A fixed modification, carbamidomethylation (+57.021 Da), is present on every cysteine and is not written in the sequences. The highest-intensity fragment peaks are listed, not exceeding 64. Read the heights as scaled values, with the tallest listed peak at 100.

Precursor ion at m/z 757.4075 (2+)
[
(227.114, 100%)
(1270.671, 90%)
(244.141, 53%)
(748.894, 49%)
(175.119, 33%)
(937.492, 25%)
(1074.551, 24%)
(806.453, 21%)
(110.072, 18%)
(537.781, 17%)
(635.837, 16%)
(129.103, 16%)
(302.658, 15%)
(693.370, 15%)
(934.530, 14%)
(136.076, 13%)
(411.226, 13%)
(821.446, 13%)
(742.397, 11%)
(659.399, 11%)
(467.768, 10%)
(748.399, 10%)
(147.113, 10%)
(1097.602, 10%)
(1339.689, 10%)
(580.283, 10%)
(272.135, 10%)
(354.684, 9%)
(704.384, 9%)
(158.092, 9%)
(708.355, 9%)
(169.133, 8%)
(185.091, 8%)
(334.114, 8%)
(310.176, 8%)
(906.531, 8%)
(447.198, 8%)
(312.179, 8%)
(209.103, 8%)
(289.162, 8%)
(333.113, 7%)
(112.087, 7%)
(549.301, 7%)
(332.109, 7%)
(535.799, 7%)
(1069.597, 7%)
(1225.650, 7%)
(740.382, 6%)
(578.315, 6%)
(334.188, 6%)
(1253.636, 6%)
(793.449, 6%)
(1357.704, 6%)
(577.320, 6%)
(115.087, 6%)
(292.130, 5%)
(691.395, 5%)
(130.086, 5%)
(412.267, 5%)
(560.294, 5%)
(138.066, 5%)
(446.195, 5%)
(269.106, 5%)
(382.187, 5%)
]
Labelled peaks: 175.12 [y1]; 289.16 [y2]; 580.28 [y4]; 693.37 [y5]; 806.45 [y6]; 937.49 [y7]; 1074.55 [y8]; 537.78 [y8(2+)]; 1270.67 [y10]; 635.84 [y10(2+)]; 244.14 [b2]; 577.32 [b5]; 708.36 [b6]; 354.68 [b6(2+)]; 821.45 [b7]; 411.23 [b7(2+)]; 934.53 [b8]; 467.77 [b8(2+)]; 1097.60 [b9]; 549.30 [b9(2+)]; 1225.65 [b10]; 1339.69 [b11]; 158.09 [y1-17]; 272.14 [y2-17]; 1253.64 [y10-17]; 227.11 [b2-17]; 560.29 [b5-17]; 793.45 [a7]; 906.53 [a8]; 1069.60 [a9]; 748.40 [parent-18(2+)]; 748.89 [parent-17(2+)]; 269.11 [internal HM]; 292.13 [internal YQ]; 334.19 [internal PVH]; 578.32 [internal PVHMI]; 691.40 [internal PVHMIL]; 110.07 [imm. H]; 112.09 [imm. R-17]; 136.08 [imm. Y]
Proposed peptide: SRPVHMILYQNR - 99%
Modifications: none
Calculated mass: 1512.7984 Da
Precursor mass error: +1.4 ppm
Matched intensity: 78%
Species: Echinococcus multilocularis
Stretches of unproven order: S1-R2, P3-V4

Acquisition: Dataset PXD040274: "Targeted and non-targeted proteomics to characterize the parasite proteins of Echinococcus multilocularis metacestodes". The specimen is from Echinococcus multilocularis. Conditions of this sample: material: metacestode vesicle tissue; method: nanoLC C18, Q Exactive, data-dependent label-free. Proteolysis was carried out with trypsin. Peptide fragmentation: HCD.